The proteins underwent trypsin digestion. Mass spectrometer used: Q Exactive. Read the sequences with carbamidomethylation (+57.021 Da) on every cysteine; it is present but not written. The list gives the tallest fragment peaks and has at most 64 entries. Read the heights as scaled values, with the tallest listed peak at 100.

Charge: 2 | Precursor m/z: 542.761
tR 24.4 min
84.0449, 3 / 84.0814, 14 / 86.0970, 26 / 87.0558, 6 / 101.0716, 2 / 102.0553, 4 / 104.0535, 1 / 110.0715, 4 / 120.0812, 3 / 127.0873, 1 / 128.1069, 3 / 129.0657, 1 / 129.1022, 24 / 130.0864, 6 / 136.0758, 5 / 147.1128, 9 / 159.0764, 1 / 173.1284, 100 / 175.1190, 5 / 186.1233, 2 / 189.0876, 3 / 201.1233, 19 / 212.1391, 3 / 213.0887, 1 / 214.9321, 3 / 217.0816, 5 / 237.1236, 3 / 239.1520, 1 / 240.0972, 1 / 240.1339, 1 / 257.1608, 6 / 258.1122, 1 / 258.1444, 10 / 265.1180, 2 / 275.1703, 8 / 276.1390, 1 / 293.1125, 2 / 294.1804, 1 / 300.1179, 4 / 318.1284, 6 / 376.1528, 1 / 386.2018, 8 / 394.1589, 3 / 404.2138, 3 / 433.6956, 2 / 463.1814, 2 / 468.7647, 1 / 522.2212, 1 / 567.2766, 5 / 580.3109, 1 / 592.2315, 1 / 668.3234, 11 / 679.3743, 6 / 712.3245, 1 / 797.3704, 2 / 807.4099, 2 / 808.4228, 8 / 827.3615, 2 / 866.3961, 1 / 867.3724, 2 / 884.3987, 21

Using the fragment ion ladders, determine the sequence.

The neutral mass calculated from the precursor m/z 542.761 and charge 2+ is 1083.507 Da.

The y-ion series, read from the C-terminus, with a start of 19.018 (water plus a proton):
y1 147.1128: +128.0950 = K
y2 275.1703: +128.0575 = Q
y3 404.2138: +129.0435 = E
y4 567.2766: +163.0628 = Y
y5 668.3234: +101.0468 = T
y6 797.3704: +129.0470 = E
y7 884.3987: +87.0283 = S
From the last y ion up to MH+: 200.12 = a gap (could be L/I + S, or T + V, in either order)

These singly charged ions give only part of the sequence: <200.12>SETYEQK.

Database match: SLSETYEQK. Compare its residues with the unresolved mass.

SL accounts for the 200.12 gap (calc. 200.116).
Total: 1083.508 Da calculated, 1083.507 Da from the precursor.

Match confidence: 0.99
Peaks accounted for: Imm-E-H2O 84.04; Imm-K-NH3 84.08; Imm-L/I 86.10; Imm-Q 101.07; Imm-E 102.06; y1-H2O 129.10; y1-NH3 130.09; Imm-Y 136.08; y1 147.11; a2 173.13; int. SE-CO 189.09; b2 201.12; int. SE 217.08; int. TY-CO 237.12; y2-H2O 257.16; y2-NH3 258.14; int. TY 265.12; y2 275.17; int. YE 293.11; int. SET-H2O 300.12; int. SET 318.13; int. ETY-H2O 376.15; y3-H2O 386.20; int. ETY 394.16; y3 404.21; y7-H2O(2+) 433.70; int. TYEQ 522.22; y4 567.28; y5 668.32; y6 797.37; y7-H2O 866.40; y7-NH3 867.37; y7 884.40